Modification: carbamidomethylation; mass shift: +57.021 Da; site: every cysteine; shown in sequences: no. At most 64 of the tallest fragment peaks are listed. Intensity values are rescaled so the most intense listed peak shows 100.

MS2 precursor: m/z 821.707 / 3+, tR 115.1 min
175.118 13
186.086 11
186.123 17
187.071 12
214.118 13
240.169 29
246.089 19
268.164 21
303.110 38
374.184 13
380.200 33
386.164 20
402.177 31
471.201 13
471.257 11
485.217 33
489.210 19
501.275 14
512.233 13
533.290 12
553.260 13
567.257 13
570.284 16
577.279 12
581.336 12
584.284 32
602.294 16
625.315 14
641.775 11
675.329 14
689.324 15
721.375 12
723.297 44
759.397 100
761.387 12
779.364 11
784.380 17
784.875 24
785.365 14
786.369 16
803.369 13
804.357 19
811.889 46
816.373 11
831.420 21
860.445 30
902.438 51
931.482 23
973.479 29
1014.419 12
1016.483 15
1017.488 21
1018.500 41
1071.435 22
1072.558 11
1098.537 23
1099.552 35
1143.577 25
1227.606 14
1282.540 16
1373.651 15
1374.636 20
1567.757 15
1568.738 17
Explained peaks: 533.290: y4, 759.397: y6 +PE, 380.200: y6^2, 860.445: y7 +T, 931.482: y8 +A, 1018.500: y9 +S, 1014.419: b8, 1071.435: b9 +G, 1282.540: b11 +PN, 1374.636: y12-18
Leading candidate: FPYTTQM(ox)EGPNYSATPEGKSK(glut)
Estimated confidence: 25%
Other possibilities: FPYTTQM(ox)EGPNYSATPEGK(glut)SK 10%
The site of the modification is ambiguous.

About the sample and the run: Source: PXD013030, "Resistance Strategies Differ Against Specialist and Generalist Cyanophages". Experimental condition: organism: Synechococcus; treatment: cyanophage infection. Proteins were digested with trypsin. The instrument was Q Exactive, and the fragmentation method was HCD.